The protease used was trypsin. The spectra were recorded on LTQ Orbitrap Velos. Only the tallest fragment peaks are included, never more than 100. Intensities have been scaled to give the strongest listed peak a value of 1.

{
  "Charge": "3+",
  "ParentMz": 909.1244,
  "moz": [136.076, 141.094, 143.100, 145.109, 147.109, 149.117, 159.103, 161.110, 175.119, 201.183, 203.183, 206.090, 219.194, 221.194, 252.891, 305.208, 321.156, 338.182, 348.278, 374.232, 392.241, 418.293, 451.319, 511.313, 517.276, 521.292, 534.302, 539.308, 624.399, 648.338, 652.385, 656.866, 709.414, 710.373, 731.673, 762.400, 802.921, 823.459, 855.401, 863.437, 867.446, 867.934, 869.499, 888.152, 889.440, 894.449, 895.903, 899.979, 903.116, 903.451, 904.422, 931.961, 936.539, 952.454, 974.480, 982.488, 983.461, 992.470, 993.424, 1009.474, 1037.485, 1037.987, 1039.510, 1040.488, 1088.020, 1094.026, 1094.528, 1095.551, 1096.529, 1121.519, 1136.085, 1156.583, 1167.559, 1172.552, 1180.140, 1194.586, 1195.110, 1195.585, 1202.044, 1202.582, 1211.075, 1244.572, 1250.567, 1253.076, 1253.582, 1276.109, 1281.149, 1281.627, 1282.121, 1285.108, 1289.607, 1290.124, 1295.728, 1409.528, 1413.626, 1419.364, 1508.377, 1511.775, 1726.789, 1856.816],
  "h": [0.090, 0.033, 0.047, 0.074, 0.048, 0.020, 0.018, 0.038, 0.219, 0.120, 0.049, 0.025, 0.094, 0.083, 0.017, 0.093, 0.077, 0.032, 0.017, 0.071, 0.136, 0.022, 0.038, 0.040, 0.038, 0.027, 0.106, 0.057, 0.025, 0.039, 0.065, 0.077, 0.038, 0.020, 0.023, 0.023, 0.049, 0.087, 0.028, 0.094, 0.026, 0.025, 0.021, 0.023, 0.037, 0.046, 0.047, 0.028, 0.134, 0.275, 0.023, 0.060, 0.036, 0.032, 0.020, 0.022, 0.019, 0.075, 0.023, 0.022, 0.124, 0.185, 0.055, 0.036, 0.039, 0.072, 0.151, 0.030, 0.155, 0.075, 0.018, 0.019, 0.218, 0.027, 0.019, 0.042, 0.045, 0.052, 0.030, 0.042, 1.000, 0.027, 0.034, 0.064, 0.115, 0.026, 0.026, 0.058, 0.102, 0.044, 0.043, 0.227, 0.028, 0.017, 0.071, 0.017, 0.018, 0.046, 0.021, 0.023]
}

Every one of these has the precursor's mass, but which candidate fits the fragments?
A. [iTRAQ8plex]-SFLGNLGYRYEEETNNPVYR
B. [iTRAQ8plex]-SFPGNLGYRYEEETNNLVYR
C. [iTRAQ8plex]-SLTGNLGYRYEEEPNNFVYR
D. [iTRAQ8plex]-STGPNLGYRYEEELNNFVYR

A: [iTRAQ8plex]-SFLGNLGYRYEEETNNPVYR.

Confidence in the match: very high
Peak assignments:
Imm-Y	136.076
y1	175.119
y2-NH3	321.156
y2	338.182
b1	392.241
a2	511.313
y4-NH3	517.276
y4	534.302
b2	539.308
a3	624.399
y5	648.338
b3	652.385
b9 2+	656.866
b4	709.414
y6	762.400
b11 2+	802.921
b5	823.459
y7	863.437
b12 2+	867.446
precursor-H2O 3+	903.116
precursor-NH3 3+	903.451
b13 2+	931.961
b6	936.539
y8-H2O	974.480
b14 2+	982.488
y8	992.470
y17 2+	1037.485
y17 2+ isotope	1037.987
b15 2+	1039.510
b16-NH3 2+	1088.020
y18 2+	1094.026
y18 2+ isotope	1094.528
b16 2+	1096.529
y9	1121.519
y19 2+	1167.559
b18 2+	1194.586
y10	1250.567
b19 2+	1276.109
y11	1413.626